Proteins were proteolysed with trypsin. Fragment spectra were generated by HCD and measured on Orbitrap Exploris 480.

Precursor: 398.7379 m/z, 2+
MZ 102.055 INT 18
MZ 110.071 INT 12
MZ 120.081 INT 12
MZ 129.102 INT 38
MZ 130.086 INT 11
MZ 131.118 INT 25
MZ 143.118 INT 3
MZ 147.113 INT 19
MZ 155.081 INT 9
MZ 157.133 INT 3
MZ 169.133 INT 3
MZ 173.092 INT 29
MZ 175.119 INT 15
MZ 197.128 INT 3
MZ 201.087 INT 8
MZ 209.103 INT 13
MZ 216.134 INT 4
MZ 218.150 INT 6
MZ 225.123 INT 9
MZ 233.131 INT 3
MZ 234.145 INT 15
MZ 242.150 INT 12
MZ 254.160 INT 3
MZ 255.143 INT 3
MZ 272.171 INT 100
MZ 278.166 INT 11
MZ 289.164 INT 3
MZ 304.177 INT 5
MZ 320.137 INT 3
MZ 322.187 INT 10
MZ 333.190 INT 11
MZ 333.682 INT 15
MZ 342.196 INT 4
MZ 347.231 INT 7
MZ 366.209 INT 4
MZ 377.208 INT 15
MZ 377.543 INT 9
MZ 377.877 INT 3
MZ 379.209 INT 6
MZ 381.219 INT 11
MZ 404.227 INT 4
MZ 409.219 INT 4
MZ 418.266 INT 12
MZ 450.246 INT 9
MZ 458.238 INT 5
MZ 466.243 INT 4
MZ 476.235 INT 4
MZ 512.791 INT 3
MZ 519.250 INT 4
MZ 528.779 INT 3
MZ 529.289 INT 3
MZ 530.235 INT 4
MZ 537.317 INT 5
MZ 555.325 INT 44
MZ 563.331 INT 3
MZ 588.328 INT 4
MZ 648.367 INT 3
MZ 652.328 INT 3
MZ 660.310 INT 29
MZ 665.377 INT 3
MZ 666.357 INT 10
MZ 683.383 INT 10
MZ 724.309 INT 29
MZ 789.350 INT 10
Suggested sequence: LQHAISK
Confidence: 0.99
Competing matches: none close
PTMs: none; Formula: C35H61N11O10; Theoretical neutral mass: 795.4603 Da; Share of listed intensity explained: 40%; Cleavages seen: 6 of 6; Peptide ends: one end was not made by the enzyme; Order not shown by the fragments: none
Annotation: 147.113 y1, 234.145 y2, 347.231 y3, 418.266 y4, 555.325 y5, 278.166 y5^2, 683.383 y6, 342.196 y6^2, 242.150 b2, 379.209 b3, 450.246 b4, 563.331 b5, 129.102 y1-18, 130.086 y1-17, 216.134 y2-18, 537.317 y5-18, 665.377 y6-18, 666.357 y6-17, 333.190 y6-18^2, 333.682 y6-17^2, 225.123 b2-17, 322.187 HAI internal, 409.219 HAIS internal, 110.071 imm. H